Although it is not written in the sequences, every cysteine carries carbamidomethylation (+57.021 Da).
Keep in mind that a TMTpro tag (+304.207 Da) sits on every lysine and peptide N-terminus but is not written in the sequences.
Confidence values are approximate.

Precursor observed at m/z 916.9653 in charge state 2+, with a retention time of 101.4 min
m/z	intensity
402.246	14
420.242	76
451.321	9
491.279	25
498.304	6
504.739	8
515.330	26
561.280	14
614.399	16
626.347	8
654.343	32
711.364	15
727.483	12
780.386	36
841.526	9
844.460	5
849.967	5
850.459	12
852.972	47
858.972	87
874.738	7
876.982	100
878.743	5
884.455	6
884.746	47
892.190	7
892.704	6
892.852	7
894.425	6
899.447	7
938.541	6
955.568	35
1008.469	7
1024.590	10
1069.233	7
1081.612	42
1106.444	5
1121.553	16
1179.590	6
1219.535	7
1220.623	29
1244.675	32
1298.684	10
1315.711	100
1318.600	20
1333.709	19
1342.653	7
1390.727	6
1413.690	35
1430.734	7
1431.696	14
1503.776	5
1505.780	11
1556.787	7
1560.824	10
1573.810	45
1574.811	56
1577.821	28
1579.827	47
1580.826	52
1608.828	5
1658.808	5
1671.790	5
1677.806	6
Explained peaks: 402.246 is y4 | 420.242 is b1 | 491.279 is b2 | 498.304 is y5-17 | 515.330 is y5 | 614.399 is y6 | 626.347 is a3 | 654.343 is b3 | 711.364 is b4 | 727.483 is y7 | 780.386 is b5-98 | 841.526 is y8 | 894.425 is b6-98 | 938.541 is y9-17 | 955.568 is y9 | 1008.469 is b7-98 | 1024.590 is y10-98 | 1081.612 is y11-98 | 1106.444 is b7 | 1121.553 is b8-98 | 1179.590 is y11 | 1219.535 is b8 | 1220.623 is b9-98 | 1244.675 is y12-98 | 1315.711 is y13-98 | 1318.600 is b9 | 1333.709 is b10-98 | 1342.653 is y12 | 1390.727 is b11-98 | 1413.690 is y13 | 1431.696 is b10 | 1560.824 is b13-98 | 1658.808 is b13
Interpretation: DAYGS[Phospho]NNLVLGGLR
Certainty: 0.99
Not ruled out: nothing close
Elemental formula: C70[13C]7H127N20[15N]2O27P; Share of listed intensity explained: 51%; Protein: Nucleus export protein BRR6, putative (PF3D7_1223200, Q8I5I4); Residues: 93-106; Taxon: Plasmodium falciparum

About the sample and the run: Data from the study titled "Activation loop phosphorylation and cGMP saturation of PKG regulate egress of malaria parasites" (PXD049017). The sample was obtained from Plasmodium falciparum 3D7. Recorded for this sample: strain: 3D7; material: schizonts; treatment: compound 2 for 2 h then washout for 15 min; extract: phosphopeptides (SMOAC TiO2 and Fe-NTA), high pH reversed-phase fraction; tmt mix: PKG-GFP control, pkg T695A and pkg T695E lines (rapamycin treated), 3 biological x 2 technical replicates; fraction: 4. The proteins were cleaved with trypsin. Acquisition details: instrument Orbitrap Eclipse, fragmentation CID.